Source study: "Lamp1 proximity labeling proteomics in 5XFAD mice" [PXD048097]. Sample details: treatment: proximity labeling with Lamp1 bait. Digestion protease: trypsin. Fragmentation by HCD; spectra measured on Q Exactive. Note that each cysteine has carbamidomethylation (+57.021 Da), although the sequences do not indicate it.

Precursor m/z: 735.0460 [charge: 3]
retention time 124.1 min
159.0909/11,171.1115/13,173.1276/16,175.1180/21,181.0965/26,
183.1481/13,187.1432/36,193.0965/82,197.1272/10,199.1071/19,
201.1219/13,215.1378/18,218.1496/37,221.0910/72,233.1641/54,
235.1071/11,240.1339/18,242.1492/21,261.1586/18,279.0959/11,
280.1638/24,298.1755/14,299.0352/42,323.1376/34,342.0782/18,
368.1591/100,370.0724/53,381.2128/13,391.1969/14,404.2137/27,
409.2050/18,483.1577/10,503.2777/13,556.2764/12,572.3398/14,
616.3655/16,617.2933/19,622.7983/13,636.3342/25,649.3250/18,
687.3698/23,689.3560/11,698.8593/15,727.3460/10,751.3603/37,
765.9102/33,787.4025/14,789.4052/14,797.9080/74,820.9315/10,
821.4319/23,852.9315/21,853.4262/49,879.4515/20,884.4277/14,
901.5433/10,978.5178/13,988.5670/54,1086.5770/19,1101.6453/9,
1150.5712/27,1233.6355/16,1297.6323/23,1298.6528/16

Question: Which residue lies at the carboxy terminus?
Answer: Lysine (K)

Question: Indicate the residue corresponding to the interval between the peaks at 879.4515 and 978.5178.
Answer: The difference is 99.0663, which corresponds to valine (V), residue mass 99.0684.

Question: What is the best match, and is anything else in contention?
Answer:
  GYFIQPTVFGDVKDGM[Oxidation]TIAK, probability 0.90

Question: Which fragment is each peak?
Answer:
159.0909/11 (?),171.1115/13 (int. PT-CO),173.1276/16 (?),175.1180/21 (?),181.0965/26 (int. PT-H2O),
183.1481/13 (?),187.1432/36 (int. TI-CO),193.0965/82 (a2),197.1272/10 (int. TI-H2O),199.1071/19 (int. PT),
201.1219/13 (y2-NH3),215.1378/18 (int. TI),218.1496/37 (y2),221.0910/72 (b2),233.1641/54 (int. FI-CO),
235.1071/11 (?),240.1339/18 (?),242.1492/21 (int. IQ),261.1586/18 (int. FI),279.0959/11 (?),
280.1638/24 (int. PTV-H2O),298.1755/14 (int. PTV),299.0352/42 (?),323.1376/34 (?),342.0782/18 (?),
368.1591/100 (b3),370.0724/53 (?),381.2128/13 (?),391.1969/14 (?),404.2137/27 (?),
409.2050/18 (?),483.1577/10 (?),503.2777/13 (?),556.2764/12 (?),572.3398/14 (y6-CH4SO),
616.3655/16 (?),617.2933/19 (int. PTVFGD),622.7983/13 (?),636.3342/25 (y6),649.3250/18 (y12^2),
687.3698/23 (?),689.3560/11 (?),698.8593/15 (y13^2),727.3460/10 (?),751.3603/37 (y7),
765.9102/33 (y15-CH4SO^2),787.4025/14 (?),789.4052/14 (y15-NH3^2),797.9080/74 (y15^2),820.9315/10 (?),
821.4319/23 (?),852.9315/21 (y16-H2O^2),853.4262/49 (y16-NH3^2),879.4515/20 (y8),884.4277/14 (?),
901.5433/10 (?),978.5178/13 (y9),988.5670/54 (?),1086.5770/19 (y11-CH4SO),1101.6453/9 (?),
1150.5712/27 (y11),1233.6355/16 (y12-CH4SO),1297.6323/23 (y12),1298.6528/16 (?)

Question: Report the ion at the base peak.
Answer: The m/z 368.1591 peak is b3, meaning the first 3 residues (GYF), charge 1+.

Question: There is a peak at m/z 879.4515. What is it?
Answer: The peak at m/z 879.4515 is the ion y8, which here means the last 8 residues (KDGMTIAK), charge 1+.